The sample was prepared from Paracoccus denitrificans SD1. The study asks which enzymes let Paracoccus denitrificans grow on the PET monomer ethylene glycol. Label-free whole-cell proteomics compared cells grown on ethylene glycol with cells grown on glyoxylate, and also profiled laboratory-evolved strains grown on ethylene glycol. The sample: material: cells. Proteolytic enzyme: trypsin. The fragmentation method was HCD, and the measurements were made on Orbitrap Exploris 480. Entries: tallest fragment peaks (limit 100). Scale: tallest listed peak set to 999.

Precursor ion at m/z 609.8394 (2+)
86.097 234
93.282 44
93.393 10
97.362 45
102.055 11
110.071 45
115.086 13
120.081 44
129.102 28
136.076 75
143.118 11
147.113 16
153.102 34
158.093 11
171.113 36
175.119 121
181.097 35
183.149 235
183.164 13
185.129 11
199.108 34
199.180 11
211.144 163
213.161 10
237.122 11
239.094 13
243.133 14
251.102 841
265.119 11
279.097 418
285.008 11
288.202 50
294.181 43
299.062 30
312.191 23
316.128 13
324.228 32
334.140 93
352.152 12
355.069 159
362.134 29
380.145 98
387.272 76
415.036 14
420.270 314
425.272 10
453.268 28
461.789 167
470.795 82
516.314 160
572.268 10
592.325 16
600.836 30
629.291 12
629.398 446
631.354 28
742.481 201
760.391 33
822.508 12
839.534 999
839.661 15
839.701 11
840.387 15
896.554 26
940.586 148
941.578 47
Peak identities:
86.097	immonium L/I
102.055	immonium E
136.076	immonium Y
158.093	y(1)-NH3
171.113	internal-TP-CO
175.119	y(1)
181.097	internal-TP-H2O
183.149	internal-PI-CO
199.108	internal-TP
211.144	internal-PI
213.161	internal-VL
237.122	internal-YT-CO
243.133	internal-IE
251.102	a(2)
265.119	internal-YT
279.097	b(2)
288.202	y(2)
294.181	internal-TPI-H2O
312.191	internal-TPI
324.228	internal-PII
352.152	a(3)
362.134	b(3)-H2O
380.145	b(3)
387.272	y(3)
420.270	y(7)^2
453.268	internal-PIIE
461.789	y(8)-H2O^2
470.795	y(8)^2
516.314	y(4)
572.268	b(5)-H2O
600.836	precursor-H2O^2
629.398	y(5)
742.481	y(6)
822.508	y(7)-NH3
839.534	y(7)
940.586	y(8)
Top hit: DYTPIIEVLR - 99%
Mods: none | Molecular formula: C56H91N13O17 | Share of listed intensity explained: 86% | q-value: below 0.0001 | Protein's organism: Paracoccus denitrificans | Order taken from the database: D1-Y2